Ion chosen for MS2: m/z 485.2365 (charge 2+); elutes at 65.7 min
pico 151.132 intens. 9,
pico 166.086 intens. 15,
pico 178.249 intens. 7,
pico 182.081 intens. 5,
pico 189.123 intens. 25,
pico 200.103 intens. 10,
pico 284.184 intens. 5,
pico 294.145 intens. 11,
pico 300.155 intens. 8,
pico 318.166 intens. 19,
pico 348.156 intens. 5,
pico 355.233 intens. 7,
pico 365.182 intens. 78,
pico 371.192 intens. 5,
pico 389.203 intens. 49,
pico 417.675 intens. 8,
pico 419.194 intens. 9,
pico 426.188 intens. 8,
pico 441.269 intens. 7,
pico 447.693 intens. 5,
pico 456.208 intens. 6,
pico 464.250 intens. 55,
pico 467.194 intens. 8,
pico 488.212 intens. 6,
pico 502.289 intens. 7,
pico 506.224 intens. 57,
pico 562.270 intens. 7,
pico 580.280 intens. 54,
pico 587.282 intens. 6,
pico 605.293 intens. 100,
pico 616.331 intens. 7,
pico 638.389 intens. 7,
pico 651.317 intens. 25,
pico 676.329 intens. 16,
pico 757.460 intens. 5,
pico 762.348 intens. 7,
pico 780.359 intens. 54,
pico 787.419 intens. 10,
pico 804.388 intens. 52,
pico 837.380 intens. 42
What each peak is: 166.086 = y1, 294.145 = y2, 365.182 = y3, 464.250 = y4, 506.224 = b5, 605.293 = b6, 676.329 = b7, 804.388 = b8, 348.156 = y3-NH3, 488.212 = b5-H2O, 587.282 = b6-H2O, 200.103 = internal-AQ
Peptide candidates:
1) FGSDVVAQF, 98%
Mods: none
Chemical formula: C45H64N10O14
Precursor mass error: -2.0 ppm
Another precursor seems to contribute: FM(ox)ATIAEGL, 2+, precursor 484.74. Ions: 189.123 = y2, 318.166 = y3, 389.203 = y4, 467.194 = b4, 502.289 = y5, 580.280 = b5, 651.317 = b6, 780.359 = b7, 837.380 = b8

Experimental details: Sample organism: Homo sapiens. Sample conditions: material: CD34-enriched hematopoietic progenitor cells from mobilized blood; clinical group: benign (no hematological malignancy); extract: HLA class I peptides (W6/32 immunoaffinity); method: nano-LC-MS/MS, Orbitrap Fusion Lumos, CID, positive. Peptides analyzed as is, no protease digest. Note that fragmentation was by CID.